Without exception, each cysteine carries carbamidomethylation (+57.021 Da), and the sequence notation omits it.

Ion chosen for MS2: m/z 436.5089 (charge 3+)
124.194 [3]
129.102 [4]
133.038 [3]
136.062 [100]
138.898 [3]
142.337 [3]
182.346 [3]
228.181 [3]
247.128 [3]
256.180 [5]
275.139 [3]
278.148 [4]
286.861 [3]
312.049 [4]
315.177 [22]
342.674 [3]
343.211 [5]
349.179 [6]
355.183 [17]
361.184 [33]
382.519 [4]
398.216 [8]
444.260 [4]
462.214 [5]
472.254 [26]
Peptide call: RVSEM[+15.9949]EM[+15.9949]AS[+79.9663]R, probability 99%
Modifications: oxidation on M5, oxidation on M7 and phosphorylation on S9
Formula: C46H83N16O22PS2
Mass error: +0.1 ppm
Intensity explained: 24%
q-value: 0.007
Source protein: Fibulin-2 (Fbln2, P37889)
Location: 566-575
Measured neutral mass: 1306.505 Da
Order not shown by the fragments: R1-V2, M5-R10
Labelled peaks:
- 228.181: a2
- 256.180: b2
- 315.177: y3-H3PO4
- 343.211: b3
- 462.214: y4-H3PO4
- 472.254: b4

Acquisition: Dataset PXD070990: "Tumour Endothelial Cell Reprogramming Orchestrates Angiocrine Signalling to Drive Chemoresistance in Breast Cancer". Sampled organism(s): Mus musculus. The study asks how doxorubicin-induced reprogramming of tumour endothelial cells alters angiocrine signalling and promotes chemoresistance in the MMTV-PyMT mouse breast cancer model. For phosphoproteomics, MMTV-PyMT tumour-derived cancer cells were primed with conditioned media from tumour endothelial cells treated with vehicle or doxorubicin, then treated with vehicle (PBS) or doxorubicin for 45 minutes or 2 days. Experimental condition: strain: MMTV-PyMT tumour-derived cancer cells; material: cultured tumour epithelial cells; time: 2 days; extract: phosphopeptides (TiO2 enrichment). The peptides come from proteins digested with trypsin. Data were collected on Q Exactive.